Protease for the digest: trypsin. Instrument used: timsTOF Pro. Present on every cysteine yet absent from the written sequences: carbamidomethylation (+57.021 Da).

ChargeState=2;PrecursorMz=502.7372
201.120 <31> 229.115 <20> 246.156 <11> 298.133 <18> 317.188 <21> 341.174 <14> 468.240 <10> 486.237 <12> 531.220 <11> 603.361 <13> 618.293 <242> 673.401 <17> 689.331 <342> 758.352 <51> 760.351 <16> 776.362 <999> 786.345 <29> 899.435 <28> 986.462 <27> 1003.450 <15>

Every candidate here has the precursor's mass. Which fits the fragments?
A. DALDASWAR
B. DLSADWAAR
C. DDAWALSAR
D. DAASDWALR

Option B.

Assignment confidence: firm, 99%
Annotation:
201.120  a2
229.115  b2
246.156  y2
298.133  b3-H2O
317.188  y3
486.237  y4-NH3
618.293  y5
689.331  y6
758.352  y7-H2O
776.362  y7